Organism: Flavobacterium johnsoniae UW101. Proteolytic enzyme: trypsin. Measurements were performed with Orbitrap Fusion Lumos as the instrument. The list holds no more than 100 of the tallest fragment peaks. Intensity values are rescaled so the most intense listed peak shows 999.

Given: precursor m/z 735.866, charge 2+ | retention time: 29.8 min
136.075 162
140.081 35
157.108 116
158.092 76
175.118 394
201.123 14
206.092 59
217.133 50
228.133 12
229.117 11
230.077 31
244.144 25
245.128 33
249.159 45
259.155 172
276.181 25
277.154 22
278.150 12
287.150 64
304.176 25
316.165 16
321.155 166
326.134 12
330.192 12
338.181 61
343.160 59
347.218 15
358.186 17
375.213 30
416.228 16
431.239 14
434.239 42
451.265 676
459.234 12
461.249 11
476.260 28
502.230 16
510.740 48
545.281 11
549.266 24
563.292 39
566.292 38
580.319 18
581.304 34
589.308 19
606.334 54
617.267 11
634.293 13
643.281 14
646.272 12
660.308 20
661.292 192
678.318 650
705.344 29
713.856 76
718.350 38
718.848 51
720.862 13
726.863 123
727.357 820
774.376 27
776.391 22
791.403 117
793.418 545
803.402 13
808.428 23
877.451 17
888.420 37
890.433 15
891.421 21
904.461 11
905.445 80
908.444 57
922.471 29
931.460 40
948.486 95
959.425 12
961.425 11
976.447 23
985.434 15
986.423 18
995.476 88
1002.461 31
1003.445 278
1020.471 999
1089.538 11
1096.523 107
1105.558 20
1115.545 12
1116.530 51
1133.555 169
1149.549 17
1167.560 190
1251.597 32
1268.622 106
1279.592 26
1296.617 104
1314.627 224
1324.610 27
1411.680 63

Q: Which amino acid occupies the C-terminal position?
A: R, that is, arginine.

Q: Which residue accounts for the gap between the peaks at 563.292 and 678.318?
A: The separation is 115.026, consistent with aspartate (D) at residue mass 115.027.

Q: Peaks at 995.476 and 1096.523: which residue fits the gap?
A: The gap comes to 101.047. The residue that fits is threonine (T), residue mass 101.048.

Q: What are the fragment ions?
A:
175.118 y1 +R
338.181 y2 +Y
451.265 y3 +L
566.292 y4 +D
793.418 y6 +LN
908.444 y7 +D
995.476 y8 +S
1096.523 y9 +T
1167.560 y10 +A
1314.627 y11 +F
304.176 b2 +RF
375.213 b3 +A
476.260 b4 +T
563.292 b5 +S
678.318 b6 +D
791.403 b7 +L
905.445 b8 +N
1020.471 b9 +D
510.740 b9++
1133.555 b10 +L
1296.617 b11 +Y
157.108 y1-H2O
158.092 y1-NH3
321.155 y2-NH3
434.239 y3-NH3
549.266 y4-NH3
776.391 y6-NH3
890.433 y7-H2O
891.421 y7-NH3
1149.549 y10-H2O
287.150 b2-NH3
358.186 b3-NH3
459.234 b4-NH3
545.281 b5-H2O
660.308 b6-H2O
661.292 b6-NH3
774.376 b7-NH3
888.420 b8-NH3
1002.461 b9-H2O
1003.445 b9-NH3
502.230 b9-NH3++
1115.545 b10-H2O
1116.530 b10-NH3
1279.592 b11-NH3
276.181 a2
347.218 a3
877.451 a8
1105.558 a10
1268.622 a11
726.863 p-H2O++
727.357 p-NH3++
201.123 internal-DL-CO
228.133 internal-LN
229.117 internal-DL
230.077 internal-ND
249.159 internal-LY-CO
277.154 internal-LY
343.160 internal-DLN
136.075 Y immonium

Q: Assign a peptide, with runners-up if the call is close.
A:
#1 RFATSDLNDLYR: 99%

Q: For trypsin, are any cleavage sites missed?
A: The chain stayed uncut after R1, which makes 1.